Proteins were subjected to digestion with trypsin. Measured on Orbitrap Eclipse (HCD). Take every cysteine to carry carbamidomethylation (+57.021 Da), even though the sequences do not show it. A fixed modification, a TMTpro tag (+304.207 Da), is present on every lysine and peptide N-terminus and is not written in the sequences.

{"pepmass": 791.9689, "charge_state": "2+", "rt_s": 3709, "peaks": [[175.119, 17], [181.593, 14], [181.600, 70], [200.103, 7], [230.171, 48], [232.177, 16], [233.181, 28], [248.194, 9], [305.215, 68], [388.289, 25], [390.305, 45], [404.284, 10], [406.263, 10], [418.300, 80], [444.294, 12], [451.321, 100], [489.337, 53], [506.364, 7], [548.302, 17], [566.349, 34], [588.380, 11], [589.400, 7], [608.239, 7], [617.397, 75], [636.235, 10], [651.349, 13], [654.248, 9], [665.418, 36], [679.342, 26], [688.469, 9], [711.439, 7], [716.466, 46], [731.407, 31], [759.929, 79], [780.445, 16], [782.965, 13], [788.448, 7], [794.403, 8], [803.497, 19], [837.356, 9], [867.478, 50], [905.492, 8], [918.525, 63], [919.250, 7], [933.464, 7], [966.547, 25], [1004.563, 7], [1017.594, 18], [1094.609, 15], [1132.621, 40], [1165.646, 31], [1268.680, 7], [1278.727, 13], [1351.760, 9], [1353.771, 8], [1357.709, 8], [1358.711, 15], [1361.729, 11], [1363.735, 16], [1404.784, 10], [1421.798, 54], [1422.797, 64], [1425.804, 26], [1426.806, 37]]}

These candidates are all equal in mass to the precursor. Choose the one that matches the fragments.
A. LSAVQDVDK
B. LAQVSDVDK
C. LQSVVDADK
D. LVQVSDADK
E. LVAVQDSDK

LAQVSDVDK, option B.

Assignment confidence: confident, 99%
Fragment ions:
200.103 internal-AQ
305.215 tag ion
390.305 a1
418.300 b1
451.321 y1
489.337 b2
566.349 y2
589.400 a3
617.397 b3
665.418 y3
688.469 a4
716.466 b4
780.445 y4
782.965 precursor-H2O++
803.497 b5
867.478 y5
918.525 b6
966.547 y6
1017.594 b7
1094.609 y7
1132.621 b8
1165.646 y8